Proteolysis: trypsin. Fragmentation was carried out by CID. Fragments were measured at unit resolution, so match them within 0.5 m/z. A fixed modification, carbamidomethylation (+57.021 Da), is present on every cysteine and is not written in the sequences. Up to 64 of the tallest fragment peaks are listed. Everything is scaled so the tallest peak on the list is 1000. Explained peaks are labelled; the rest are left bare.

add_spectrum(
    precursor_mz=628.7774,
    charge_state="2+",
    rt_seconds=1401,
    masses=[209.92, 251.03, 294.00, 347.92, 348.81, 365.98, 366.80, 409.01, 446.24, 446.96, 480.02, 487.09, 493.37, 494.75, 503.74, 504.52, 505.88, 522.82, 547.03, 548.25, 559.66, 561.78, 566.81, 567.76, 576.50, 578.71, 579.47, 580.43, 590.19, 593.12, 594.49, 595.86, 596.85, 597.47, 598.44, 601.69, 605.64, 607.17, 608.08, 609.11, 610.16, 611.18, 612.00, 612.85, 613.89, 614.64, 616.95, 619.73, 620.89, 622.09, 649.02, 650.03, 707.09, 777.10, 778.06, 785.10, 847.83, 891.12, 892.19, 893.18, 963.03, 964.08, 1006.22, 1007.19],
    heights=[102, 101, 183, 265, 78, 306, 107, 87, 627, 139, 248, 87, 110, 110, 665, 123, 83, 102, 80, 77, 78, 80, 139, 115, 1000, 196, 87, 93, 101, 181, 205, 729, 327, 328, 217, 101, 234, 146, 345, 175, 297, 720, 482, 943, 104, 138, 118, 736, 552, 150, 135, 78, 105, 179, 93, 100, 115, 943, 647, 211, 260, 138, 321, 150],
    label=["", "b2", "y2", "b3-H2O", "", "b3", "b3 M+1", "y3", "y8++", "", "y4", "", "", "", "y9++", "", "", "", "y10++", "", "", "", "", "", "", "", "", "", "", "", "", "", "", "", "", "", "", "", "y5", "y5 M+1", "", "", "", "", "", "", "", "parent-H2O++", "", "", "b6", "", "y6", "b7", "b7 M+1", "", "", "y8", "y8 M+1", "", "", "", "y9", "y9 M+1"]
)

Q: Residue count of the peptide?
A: A total of 11 residues.

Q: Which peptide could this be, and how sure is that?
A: YSDPSVQADM(+15.99)K - 99%

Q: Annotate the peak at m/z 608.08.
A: m/z 608.08, ion y5, the last 5 residues (QADMK), charge 1+.